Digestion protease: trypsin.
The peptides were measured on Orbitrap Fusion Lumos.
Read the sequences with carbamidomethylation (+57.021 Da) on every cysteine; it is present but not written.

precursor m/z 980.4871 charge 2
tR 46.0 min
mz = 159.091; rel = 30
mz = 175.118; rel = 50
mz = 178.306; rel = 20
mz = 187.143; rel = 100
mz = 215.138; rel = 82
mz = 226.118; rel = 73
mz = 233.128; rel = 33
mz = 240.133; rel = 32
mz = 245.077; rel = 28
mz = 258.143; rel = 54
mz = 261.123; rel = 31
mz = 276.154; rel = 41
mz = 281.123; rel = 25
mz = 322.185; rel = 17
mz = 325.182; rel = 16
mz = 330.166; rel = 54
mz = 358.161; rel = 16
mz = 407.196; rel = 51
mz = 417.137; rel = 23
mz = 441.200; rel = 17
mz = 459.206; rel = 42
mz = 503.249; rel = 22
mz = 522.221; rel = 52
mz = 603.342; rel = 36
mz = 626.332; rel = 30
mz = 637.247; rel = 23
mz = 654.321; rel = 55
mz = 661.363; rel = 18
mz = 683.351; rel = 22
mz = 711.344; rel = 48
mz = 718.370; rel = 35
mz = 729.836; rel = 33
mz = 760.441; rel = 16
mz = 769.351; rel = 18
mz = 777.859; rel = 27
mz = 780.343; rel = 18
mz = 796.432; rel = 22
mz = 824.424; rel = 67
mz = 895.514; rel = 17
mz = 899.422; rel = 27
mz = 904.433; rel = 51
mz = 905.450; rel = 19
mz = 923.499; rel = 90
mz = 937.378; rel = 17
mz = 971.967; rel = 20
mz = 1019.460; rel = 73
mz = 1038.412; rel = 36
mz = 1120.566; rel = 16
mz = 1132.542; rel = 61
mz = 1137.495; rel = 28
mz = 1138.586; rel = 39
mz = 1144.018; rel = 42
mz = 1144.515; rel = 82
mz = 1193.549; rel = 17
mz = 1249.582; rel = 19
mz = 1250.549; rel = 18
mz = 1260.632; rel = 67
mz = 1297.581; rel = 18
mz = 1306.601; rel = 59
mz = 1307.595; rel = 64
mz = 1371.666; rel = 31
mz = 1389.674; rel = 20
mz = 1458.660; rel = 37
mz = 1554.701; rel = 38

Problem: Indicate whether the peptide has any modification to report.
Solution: Nope.

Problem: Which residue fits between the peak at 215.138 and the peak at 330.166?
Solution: The gap is 115.028, which matches aspartate (D), residue mass 115.027.

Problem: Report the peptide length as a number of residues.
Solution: Peptide length = 17 residues.

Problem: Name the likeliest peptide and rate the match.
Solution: TLDEIQQLDADDESLVR [90%]

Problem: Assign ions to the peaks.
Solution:
  175.118 y1
  187.143 a2
  215.138 b2
  330.166 b3
  358.161 internal-LDE
  441.200 b4-H2O
  459.206 b4
  603.342 y5
  718.370 y6
  904.433 y8
  971.967 parent-NH3++
  1019.460 y9
  1132.542 y10

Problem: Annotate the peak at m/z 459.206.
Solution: At m/z 459.206 the ion is b4, which denotes the first 4 residues (TLDE), charge 1+.

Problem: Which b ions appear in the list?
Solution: b2, b3 and b4.

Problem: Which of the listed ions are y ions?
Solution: y1, y5, y6, y8, y9 and y10.